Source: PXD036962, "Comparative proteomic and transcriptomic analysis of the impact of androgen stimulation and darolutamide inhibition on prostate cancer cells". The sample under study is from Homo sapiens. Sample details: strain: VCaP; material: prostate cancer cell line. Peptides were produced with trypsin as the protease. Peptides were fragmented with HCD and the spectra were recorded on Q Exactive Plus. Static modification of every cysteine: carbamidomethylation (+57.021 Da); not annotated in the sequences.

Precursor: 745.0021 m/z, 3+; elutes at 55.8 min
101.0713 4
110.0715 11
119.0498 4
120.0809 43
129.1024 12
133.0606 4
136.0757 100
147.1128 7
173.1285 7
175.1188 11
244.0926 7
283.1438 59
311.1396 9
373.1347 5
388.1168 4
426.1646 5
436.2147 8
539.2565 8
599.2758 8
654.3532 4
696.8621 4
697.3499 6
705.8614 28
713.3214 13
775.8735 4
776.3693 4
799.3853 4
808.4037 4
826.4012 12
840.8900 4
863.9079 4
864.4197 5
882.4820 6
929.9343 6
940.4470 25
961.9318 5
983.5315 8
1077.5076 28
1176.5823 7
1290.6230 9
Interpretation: YFDQEM(ox)LNVHNLNYSSSR (99%)
Mods: oxidation on M6
Elemental formula: C96H141N27O33S
Backbone bonds with an ion: 12 of 17
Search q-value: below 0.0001
Protein: Dolichyl pyrophosphate Glc1Man9GlcNAc2 alpha-1,3-glucosyltransferase (ALG8, Q9BVK2)
Position in protein: 84-101
Neutral mass: 2231.984 Da
Order not fixed by the main ion series: Y1-F2, Q4-E5, M6-L7
Assignments: immonium Q 101.0713 | immonium H 110.0715 | immonium F 120.0809 | immonium Y 136.0757 | y1 175.1188 | int DQ 244.0926 | a2 283.1438 | b2 311.1396 | int DQE 373.1347 | b3 426.1646 | y4 436.2147 | y9²⁺ 539.2565 | y5 599.2758 | y6 713.3214 | y13²⁺ 775.8735 | y13²⁺ iso1 776.3693 | y7-H2O 808.4037 | y7 826.4012 | y16-CH4SO²⁺ 929.9343 | y8 940.4470 | y16²⁺ 961.9318 | y9 1077.5076 | y10 1176.5823 | y11 1290.6230